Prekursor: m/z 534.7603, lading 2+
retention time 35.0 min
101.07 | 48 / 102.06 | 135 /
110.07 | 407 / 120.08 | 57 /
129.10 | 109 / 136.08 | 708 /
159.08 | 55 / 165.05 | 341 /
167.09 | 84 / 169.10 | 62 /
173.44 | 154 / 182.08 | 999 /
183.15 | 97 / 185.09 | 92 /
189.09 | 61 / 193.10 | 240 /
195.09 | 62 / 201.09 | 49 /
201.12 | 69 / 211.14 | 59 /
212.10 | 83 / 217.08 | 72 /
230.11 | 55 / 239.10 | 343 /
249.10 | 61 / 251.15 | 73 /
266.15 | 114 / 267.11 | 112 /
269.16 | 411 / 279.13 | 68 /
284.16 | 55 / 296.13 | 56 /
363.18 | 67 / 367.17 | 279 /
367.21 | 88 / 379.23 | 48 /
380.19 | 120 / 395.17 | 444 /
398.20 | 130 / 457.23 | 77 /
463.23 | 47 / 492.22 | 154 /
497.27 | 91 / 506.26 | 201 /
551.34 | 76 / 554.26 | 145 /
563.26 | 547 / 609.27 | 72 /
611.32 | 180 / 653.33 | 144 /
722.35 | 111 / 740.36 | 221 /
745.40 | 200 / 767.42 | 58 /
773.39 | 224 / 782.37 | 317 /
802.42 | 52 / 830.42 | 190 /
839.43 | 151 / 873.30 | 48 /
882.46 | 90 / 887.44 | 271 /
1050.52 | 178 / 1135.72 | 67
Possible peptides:
  AEGHPAPLGGY: 0.99
PTMs: none
Formula: C48H69N13O15
Calculated mass: 1067.5036 Da
Error: +2.3 ppm
Share of listed intensity explained: 56%
Order taken from the database: A1-E2, G3-H4, P7-L8
Peaks accounted for:
101.07 | 48 [?] / 102.06 | 135 [immonium E] /
110.07 | 407 [immonium H] / 120.08 | 57 [?] /
129.10 | 109 [?] / 136.08 | 708 [immonium Y] /
159.08 | 55 [?] / 165.05 | 341 [?] /
167.09 | 84 [internal GH-CO] / 169.10 | 62 [internal PA] /
173.44 | 154 [?] / 182.08 | 999 [y1] /
183.15 | 97 [internal PL-CO] / 185.09 | 92 [?] /
189.09 | 61 [?] / 193.10 | 240 [?] /
195.09 | 62 [internal GH] / 201.09 | 49 [b2] /
201.12 | 69 [?] / 211.14 | 59 [internal PL] /
212.10 | 83 [?] / 217.08 | 72 [?] /
230.11 | 55 [a3] / 239.10 | 343 [y2] /
249.10 | 61 [?] / 251.15 | 73 [?] /
266.15 | 114 [internal PAP] / 267.11 | 112 [?] /
269.16 | 411 [?] / 279.13 | 68 [?] /
284.16 | 55 [?] / 296.13 | 56 [y3] /
363.18 | 67 [internal GHPA] / 367.17 | 279 [a4] /
367.21 | 88 [?] / 379.23 | 48 [internal PAPL] /
380.19 | 120 [?] / 395.17 | 444 [b4] /
398.20 | 130 [?] / 457.23 | 77 [?] /
463.23 | 47 [?] / 492.22 | 154 [b5] /
497.27 | 91 [?] / 506.26 | 201 [y5] /
551.34 | 76 [?] / 554.26 | 145 [?] /
563.26 | 547 [b6] / 609.27 | 72 [?] /
611.32 | 180 [?] / 653.33 | 144 [?] /
722.35 | 111 [?] / 740.36 | 221 [?] /
745.40 | 200 [a8] / 767.42 | 58 [?] /
773.39 | 224 [b8] / 782.37 | 317 [?] /
802.42 | 52 [a9] / 830.42 | 190 [b9] /
839.43 | 151 [?] / 873.30 | 48 [?] /
882.46 | 90 [?] / 887.44 | 271 [b10] /
1050.52 | 178 [?] / 1135.72 | 67 [?]
Apparently also in the isolation window: QTVENVEHL (2+, m/z 534.77): 269.16 is y2, 398.20 is y3, 497.27 is y4, 611.32 is y5, 740.36 is y6, 839.43 is y7

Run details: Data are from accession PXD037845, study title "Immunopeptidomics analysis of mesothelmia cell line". Species of origin: Homo sapiens. Undigested sample; no protease applied. Instrument for these spectra: Orbitrap Fusion.